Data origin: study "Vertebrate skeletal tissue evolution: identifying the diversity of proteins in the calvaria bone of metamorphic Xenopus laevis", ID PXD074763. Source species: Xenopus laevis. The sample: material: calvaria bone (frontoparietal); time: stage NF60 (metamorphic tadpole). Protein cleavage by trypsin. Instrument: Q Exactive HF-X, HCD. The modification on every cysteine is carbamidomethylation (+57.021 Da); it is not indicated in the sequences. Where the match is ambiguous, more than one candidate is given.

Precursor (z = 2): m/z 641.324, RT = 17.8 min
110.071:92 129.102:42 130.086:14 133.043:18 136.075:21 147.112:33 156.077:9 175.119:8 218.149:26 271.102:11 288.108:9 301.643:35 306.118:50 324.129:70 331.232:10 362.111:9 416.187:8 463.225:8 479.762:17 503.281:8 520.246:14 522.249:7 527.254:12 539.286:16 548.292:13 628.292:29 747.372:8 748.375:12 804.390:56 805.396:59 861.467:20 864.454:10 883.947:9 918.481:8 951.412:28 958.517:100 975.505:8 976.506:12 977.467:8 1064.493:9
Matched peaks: 110.07 imm(H) | 129.10 y1-H2O | 130.09 y1-NH3 | 147.11 y1 | 218.15 y2 | 306.12 b3-H2O | 324.13 b3 | 331.23 y3 | 479.76 y10^2+ | 503.28 y5 | 539.29 y11-H2O^2+ | 548.29 y11^2+ | 861.47 y9 | 951.41 b10 | 958.52 y10 | 1064.49 b11
Putative peptide: GEHPGSTIGDIAK 0.99
Modified residues: none; Calculated monoisotopic mass: 1280.6361 Da